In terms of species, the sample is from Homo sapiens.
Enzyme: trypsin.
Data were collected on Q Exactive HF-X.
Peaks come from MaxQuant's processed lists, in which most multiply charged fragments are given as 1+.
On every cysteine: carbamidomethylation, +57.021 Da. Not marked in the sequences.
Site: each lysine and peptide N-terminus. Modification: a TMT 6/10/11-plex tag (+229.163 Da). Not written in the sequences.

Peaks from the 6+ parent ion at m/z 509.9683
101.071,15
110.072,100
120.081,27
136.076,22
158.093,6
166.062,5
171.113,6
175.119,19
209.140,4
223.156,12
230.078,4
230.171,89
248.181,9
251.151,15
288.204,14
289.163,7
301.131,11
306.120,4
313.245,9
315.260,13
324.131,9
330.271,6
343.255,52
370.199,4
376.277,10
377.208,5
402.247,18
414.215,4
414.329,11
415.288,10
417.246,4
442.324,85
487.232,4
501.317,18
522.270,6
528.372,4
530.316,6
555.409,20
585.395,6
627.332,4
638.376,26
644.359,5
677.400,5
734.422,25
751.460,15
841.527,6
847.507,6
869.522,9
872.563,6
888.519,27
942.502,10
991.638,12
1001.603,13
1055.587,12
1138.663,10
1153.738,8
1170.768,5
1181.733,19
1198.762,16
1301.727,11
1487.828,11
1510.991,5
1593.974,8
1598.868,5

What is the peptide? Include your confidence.
1. LVINDGKLGAQSVYHLHIHVLGGR - near certain

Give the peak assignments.
175.12  y1
289.16  y3
402.25  y4
501.32  y5
638.38  y6
751.46  y7
888.52  y8
1001.60  y9
1138.66  y10
1301.73  y11
1487.83  y13
343.26  b1
442.32  b2
555.41  b3
1198.76  b7
158.09  y1-NH3
1598.87  y14-NH3
1181.73  b7-NH3
315.26  a1
414.33  a2
1170.77  a7
171.11  internal LG
223.16  internal HL-CO
230.08  internal ND
251.15  internal HL
301.13  internal YH
414.22  internal YHL
415.29  internal GK
487.23  internal SVYH
528.37  internal GKL
530.32  internal DGK
585.40  internal GKLG
644.36  internal NDGK
101.07  imm Q
110.07  imm H
136.08  imm Y
230.17  cleaved tag

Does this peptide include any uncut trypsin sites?
The number of missed sites is 1: after K7.

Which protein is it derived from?
Adenosine 5'-monophosphoramidase HINT2 (HINT2, Q9BX68), residues 133 to 156.